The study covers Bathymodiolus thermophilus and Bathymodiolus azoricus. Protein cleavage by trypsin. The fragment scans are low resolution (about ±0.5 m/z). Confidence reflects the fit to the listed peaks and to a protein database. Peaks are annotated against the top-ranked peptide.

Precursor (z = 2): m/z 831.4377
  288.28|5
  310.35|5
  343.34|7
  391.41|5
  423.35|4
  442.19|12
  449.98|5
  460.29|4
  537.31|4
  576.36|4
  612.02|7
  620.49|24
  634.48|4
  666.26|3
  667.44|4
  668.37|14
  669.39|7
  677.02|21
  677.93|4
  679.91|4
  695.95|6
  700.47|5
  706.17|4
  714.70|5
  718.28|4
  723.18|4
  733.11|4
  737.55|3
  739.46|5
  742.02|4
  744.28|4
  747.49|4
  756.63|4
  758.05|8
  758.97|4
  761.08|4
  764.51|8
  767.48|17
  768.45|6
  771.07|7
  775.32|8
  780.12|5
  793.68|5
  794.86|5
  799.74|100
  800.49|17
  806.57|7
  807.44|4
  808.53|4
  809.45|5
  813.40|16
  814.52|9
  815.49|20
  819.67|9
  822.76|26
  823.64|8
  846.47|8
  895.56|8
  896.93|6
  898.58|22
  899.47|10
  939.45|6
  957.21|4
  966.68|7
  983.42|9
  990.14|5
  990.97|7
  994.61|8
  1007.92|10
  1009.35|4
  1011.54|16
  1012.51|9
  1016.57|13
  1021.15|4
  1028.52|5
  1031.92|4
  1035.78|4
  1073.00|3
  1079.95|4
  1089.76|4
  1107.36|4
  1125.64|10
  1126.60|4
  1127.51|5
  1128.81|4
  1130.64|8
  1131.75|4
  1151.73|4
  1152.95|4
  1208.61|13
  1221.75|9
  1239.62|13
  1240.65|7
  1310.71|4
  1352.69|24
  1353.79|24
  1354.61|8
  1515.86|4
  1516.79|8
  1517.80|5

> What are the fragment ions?
310.35 y2 | 343.34 b3 | 423.35 y3 | 442.19 b4 | 537.31 y4 | 620.49 b11++ | 668.37 b6 | 669.39 b6 13C | 677.02 b12++ | 739.46 a7 | 747.49 y6-NH3 | 764.51 y6 | 767.48 b7 | 768.45 b7 13C | 822.76 precursor-H2O++ | 895.56 y7 | 898.58 b8 | 899.47 b8 13C | 994.61 y8 | 1011.54 b9 | 1012.51 b9 13C | 1125.64 b10 | 1126.60 b10 13C | 1239.62 b11 | 1240.65 b11 13C | 1352.69 b12 | 1353.79 b12 13C | 1515.86 b13

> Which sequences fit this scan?
RGEVPEVMLNNLYK (high)

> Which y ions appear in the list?
y2, y3, y4, y6, y7 and y8.

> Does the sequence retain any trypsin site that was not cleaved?
1 found, after R1.